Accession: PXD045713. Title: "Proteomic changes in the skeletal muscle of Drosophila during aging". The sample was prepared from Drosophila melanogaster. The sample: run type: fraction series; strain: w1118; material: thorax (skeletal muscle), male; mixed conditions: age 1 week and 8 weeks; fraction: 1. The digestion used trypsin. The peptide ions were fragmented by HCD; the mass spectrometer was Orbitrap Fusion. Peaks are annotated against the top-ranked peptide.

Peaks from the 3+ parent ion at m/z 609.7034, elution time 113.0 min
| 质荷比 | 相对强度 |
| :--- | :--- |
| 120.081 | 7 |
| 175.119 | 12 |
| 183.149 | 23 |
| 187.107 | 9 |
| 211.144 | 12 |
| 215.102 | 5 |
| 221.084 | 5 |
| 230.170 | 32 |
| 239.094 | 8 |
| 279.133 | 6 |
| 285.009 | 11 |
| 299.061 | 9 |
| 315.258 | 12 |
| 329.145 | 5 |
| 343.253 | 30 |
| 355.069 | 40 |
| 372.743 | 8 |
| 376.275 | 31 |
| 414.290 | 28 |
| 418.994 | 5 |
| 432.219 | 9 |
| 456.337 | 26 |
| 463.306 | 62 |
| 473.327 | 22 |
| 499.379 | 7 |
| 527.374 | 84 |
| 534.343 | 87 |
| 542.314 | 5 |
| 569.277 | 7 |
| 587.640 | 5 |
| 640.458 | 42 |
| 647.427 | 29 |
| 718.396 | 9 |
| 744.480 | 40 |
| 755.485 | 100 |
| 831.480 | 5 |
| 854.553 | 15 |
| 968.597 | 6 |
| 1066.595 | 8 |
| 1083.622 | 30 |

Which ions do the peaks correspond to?
183.149 (PL-CO internal), 187.107 (DV-CO internal), 211.144 (PL internal), 215.102 (DV internal), 230.170 (intact tag), 315.258 (a1), 329.145 (DVN internal), 343.253 (b1), 372.743 (y5++), 376.275 (y1), 456.337 (b2), 463.306 (y2), 499.379 (a3), 527.374 (b3), 534.343 (y3), 640.458 (b4), 647.427 (y4), 744.480 (y5), 755.485 (b5), 854.553 (b6), 968.597 (b7), 1066.595 (b8-NH3), 1083.622 (b8)

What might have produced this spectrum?
* [TMT6plex]-IIAIDVNDPLASK[TMT6plex]: confident